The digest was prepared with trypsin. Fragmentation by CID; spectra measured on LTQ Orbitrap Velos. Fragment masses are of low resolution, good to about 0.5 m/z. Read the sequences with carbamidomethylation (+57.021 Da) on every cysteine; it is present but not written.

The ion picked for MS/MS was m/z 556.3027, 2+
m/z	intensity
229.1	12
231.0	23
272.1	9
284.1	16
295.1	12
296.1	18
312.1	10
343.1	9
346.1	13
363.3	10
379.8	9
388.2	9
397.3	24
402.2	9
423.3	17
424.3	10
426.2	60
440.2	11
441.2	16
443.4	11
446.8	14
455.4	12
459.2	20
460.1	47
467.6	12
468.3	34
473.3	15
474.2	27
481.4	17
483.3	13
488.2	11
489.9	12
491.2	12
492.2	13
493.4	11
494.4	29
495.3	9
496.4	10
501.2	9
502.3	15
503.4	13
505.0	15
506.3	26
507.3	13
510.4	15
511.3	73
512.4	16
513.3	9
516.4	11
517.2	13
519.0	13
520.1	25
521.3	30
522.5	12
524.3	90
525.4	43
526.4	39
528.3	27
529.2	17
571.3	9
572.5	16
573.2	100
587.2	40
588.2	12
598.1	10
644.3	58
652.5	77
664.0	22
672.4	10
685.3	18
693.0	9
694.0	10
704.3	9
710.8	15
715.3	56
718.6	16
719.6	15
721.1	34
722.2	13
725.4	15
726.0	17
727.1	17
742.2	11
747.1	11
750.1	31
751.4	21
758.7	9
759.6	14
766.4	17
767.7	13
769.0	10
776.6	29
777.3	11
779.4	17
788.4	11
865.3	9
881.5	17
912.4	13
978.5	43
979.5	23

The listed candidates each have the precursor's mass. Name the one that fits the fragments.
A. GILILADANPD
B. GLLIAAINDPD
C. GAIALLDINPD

Best fit: B
Per candidate, the matched b and y ions number 8 for A, 13 for B and 6 for C.

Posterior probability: 0.99
Annotated peaks:
ion	m/z
b3	284.1
y3	346.1
b4	397.3
y4	460.1
b5	468.3
y5	573.2
y6	644.3
b7	652.5
y7	715.3
b8	766.4
b9	881.5
b10	978.5
b10 13C	979.5